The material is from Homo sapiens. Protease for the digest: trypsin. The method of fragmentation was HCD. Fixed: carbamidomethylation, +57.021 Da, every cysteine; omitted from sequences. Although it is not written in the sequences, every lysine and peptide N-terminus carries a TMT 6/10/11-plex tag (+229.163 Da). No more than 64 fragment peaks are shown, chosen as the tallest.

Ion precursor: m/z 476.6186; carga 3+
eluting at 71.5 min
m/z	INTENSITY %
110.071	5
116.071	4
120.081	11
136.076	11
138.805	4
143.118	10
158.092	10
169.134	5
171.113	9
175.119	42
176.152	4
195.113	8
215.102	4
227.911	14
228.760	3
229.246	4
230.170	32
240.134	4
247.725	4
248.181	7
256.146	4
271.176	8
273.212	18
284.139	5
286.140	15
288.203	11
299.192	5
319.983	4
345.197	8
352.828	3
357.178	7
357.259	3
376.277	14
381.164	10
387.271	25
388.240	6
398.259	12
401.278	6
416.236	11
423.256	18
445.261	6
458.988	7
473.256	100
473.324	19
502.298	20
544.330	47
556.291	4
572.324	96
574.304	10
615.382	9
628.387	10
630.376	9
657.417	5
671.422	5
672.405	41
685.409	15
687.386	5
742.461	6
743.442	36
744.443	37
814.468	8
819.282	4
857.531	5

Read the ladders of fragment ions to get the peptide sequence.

The neutral mass calculated from the precursor m/z 476.6186 and charge 3+ is 1426.834 Da.

y series | from C-terminus | start H2O + H+ (19.018):
y1 175.119: +156.101 = R
y2 288.203: +113.084 = L/I
y3 387.271: +99.068 = V
y4 502.298: +115.027 = perhaps D
y5 615.382: +113.084 = L/I
y6 672.405: +57.023 = G
y7 743.442: +71.037 = A
Beyond the last y ion, up to the whole peptide (MH+): 684.40 = a stretch of undetermined residues

b ions read from the N-terminal end; the starting point is a proton (1.007):
b1 345.197: +344.190 = D with the terminal +229.16
b2 416.236: +71.039 = A
b3 473.256: +57.020 = G
b4 572.324: +99.068 = V
b5 685.409: +113.085 = L/I

Partial sequence: DAGVLAGL(115.027 Da)VLR. L is written for L/I.

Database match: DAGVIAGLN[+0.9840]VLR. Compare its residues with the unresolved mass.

N[+0.9840] accounts for the 115.027 gap (calc. 115.027).
Whole peptide: calculated 1426.835 Da, measured 1426.834.

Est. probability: 99%
Peak labels: 175.119 (y1) | 288.203 (y2) | 387.271 (y3) | 502.298 (y4) | 615.382 (y5) | 672.405 (y6) | 743.442 (y7) | 345.197 (b1) | 416.236 (b2) | 473.256 (b3) | 572.324 (b4) | 685.409 (b5) | 158.092 (y1-NH3) | 271.176 (y2-NH3) | 388.240 (a2) | 445.261 (a3) | 544.330 (a4) | 657.417 (a5) | 143.118 (internal GL-CO) | 171.113 (internal GL) | 215.102 (internal N[+0.9840]V) | 286.140 (internal GLN[+0.9840]) | 357.178 (internal AGLN[+0.9840]) | 230.170 (intact tag)